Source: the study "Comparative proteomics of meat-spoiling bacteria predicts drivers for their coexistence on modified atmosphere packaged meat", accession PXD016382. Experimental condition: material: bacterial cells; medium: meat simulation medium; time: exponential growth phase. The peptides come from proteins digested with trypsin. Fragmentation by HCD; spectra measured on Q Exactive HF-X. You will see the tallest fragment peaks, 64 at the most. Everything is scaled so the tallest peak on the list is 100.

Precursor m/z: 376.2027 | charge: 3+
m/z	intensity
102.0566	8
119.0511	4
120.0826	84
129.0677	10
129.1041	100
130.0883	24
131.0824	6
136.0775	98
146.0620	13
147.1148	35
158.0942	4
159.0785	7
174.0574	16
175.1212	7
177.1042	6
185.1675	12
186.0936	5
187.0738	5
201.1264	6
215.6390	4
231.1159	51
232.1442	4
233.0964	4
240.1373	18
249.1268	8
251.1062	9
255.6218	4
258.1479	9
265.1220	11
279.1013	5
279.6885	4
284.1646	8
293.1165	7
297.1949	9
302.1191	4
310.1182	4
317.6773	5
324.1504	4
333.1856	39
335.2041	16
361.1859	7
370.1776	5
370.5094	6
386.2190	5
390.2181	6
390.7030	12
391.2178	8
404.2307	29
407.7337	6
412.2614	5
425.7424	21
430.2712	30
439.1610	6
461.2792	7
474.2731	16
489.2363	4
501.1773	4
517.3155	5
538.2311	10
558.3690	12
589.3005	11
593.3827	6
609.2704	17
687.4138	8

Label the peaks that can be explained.
y1 +K = 147.1148; y4 +PSV = 430.2712; y4^2 = 215.6390; y5 +K = 558.3690; y5^2 = 279.6885; y6 +E = 687.4138; y7^2 +Y = 425.7424; y7^3 = 284.1646; y8^3 +F = 333.1856; y1-18 = 129.1041; y1-17 = 130.0883; y4-18 = 412.2614; y6-18^2 = 335.2041; a1 = 102.0566; a2 = 249.1268; immonium F = 120.0826; immonium Y = 136.0775

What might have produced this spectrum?
EFYEKPSVK (confidence 99%)